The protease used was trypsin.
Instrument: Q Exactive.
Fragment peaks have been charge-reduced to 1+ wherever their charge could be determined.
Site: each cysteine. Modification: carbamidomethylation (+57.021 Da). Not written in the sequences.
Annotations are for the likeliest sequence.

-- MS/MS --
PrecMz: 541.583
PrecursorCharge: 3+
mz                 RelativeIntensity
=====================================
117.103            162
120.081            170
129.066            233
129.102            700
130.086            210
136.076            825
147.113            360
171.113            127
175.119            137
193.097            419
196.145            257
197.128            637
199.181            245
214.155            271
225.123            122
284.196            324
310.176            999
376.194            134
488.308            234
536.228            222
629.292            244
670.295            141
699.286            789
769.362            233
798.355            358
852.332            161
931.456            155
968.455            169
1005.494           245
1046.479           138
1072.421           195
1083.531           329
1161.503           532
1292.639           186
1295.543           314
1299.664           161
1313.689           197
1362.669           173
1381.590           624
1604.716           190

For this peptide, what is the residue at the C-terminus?
K, that is, lysine.

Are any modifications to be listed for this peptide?
None.

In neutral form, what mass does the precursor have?
Result 1621.727 Da; calc: (m/z − 1.00728) × 3.

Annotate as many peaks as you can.
immonium F	120.081
y1-H2O	129.102
y1-NH3	130.086
immonium Y	136.076
y1	147.113
internal IG	171.113
a2	214.155
b2-NH3	225.123
y2	310.176
y5	629.292
y8	931.456
y9	1046.479
y10	1161.503
b12-H2O	1295.543
y12	1381.590

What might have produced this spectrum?
QIGYDDSSKGFDYK (0.99)

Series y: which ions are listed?
y1, y2, y5, y8, y9, y10 and y12.

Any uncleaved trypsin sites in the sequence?
1 left uncut: after K9.